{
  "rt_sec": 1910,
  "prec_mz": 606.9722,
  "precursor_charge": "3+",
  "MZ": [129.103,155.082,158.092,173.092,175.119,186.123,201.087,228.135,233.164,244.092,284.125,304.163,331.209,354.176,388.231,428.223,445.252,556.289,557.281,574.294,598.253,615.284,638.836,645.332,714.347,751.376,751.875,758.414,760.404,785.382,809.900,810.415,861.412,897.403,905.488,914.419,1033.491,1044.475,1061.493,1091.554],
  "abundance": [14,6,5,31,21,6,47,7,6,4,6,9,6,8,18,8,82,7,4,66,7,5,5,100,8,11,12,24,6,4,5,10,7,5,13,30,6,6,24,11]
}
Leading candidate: AEVQDK[Carbamidomethyl]GEFLAEGGGVR (leaning, 80%)
Assigned peaks:
158.092 → y1-17
173.092 → a2
175.119 → y1
201.087 → b2
228.135 → int. VQ
244.092 → int. QD
331.209 → y3
388.231 → y4
428.223 → y5-17
445.252 → y5
556.289 → y6-18
574.294 → y6
638.836 → y12^2
645.332 → y7
751.376 → y14-18^2
751.875 → y14-17^2
758.414 → y8
785.382 → b7
897.403 → b8-17
905.488 → y9
914.419 → b8
1033.491 → a9
1044.475 → b9-17
1061.493 → b9
1091.554 → y11

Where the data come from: Organism of origin: Sus scrofa domesticus. The sample: material: decellularized heart extracellular matrix hydrogel. Enzyme used for proteolysis: trypsin. The instrument was Q Exactive HF, and the fragmentation method was HCD.